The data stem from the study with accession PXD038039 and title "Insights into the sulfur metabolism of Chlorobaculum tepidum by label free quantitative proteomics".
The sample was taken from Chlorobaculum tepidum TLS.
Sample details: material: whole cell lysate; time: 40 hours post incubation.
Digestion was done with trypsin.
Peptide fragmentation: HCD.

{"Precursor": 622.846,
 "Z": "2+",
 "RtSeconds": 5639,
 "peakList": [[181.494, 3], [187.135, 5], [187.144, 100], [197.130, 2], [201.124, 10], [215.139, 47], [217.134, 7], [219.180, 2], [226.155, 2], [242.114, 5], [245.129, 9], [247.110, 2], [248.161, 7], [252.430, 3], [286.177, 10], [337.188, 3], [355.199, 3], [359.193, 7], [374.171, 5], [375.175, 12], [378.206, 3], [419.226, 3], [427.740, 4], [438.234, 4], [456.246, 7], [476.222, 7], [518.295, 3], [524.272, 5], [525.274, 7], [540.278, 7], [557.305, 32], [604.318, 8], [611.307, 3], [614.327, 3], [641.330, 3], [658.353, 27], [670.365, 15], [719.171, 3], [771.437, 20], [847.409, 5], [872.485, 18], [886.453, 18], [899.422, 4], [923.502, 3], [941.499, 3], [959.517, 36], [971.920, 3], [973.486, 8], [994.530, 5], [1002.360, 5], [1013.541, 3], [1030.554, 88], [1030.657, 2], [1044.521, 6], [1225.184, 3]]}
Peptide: TIASTITPGLDR
Conf.: 99%
Runners-up: none in contention
Molecular formula: C53H93N15O19 | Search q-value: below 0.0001 | Residues the ladder does not order: T1-I2, P8-R12
Peak labels: 187.144 a2, 197.130 b2-H2O, 215.139 b2, 286.177 b3, 355.199 b4-H2O, 427.740 y8-H2O^2, 456.246 b5-H2O, 540.278 y5-NH3, 557.305 y5, 614.327 p-NH3^2, 641.330 y6-NH3, 658.353 y6, 771.437 y7, 872.485 y8, 941.499 y9-H2O, 959.517 y9, 1030.554 y10